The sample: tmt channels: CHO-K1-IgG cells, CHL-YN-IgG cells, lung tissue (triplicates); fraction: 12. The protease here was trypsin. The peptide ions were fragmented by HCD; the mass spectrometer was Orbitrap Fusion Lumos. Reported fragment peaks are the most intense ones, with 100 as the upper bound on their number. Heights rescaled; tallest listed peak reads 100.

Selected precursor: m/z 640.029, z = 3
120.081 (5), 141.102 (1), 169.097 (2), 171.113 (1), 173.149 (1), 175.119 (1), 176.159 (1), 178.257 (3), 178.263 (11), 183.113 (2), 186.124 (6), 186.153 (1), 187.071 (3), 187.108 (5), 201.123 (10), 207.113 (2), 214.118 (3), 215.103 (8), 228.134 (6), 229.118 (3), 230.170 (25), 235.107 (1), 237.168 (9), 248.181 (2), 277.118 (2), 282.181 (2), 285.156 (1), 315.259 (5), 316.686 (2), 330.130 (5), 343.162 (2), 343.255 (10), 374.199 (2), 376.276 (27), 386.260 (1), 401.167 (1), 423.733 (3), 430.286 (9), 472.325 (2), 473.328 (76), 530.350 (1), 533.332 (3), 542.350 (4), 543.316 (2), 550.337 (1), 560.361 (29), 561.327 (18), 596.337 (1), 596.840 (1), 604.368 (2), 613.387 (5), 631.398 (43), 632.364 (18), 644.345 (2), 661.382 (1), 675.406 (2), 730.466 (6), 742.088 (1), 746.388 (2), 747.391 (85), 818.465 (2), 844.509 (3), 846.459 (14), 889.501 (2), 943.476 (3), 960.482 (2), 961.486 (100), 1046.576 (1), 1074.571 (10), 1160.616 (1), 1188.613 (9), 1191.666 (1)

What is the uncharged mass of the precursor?
1917.065 Da [(m/z − 1.00728) × 3].

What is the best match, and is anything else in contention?
(tmt)-ISMADVDLNVASPK(tmt)
Probability: 0.99
Could also be: none

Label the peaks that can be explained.
m/z 961.486: b7
m/z 747.391: b5
m/z 473.328: y2
m/z 631.398: y4
m/z 560.361: y3
m/z 376.276: y1
m/z 230.170: cleaved tag
m/z 632.364: b4
m/z 561.327: b3
m/z 846.459: b6
m/z 343.255: b1
m/z 1074.571: b8
m/z 201.123: DL-CO internal
m/z 1188.613: b9
m/z 430.286: b2
m/z 237.168: y2 2+
m/z 215.103: DV internal
m/z 228.134: LN internal
m/z 730.466: y5
m/z 186.124: NV-CO internal
m/z 613.387: y4-H2O
m/z 187.108: DV-CO internal
m/z 315.259: a1
m/z 330.130: DVD internal
m/z 542.350: y3-H2O
m/z 229.118: DL internal
m/z 844.509: y6
m/z 943.476: b7-H2O
m/z 214.118: NV internal
m/z 187.071: AD internal
m/z 533.332: a3
m/z 343.162: DLN internal
m/z 604.368: a4
m/z 543.316: b3-H2O
m/z 818.465: a6
m/z 1160.616: a9
m/z 171.113: VA internal
m/z 285.156: NVA internal
m/z 401.167: ADVD internal
m/z 1046.576: a8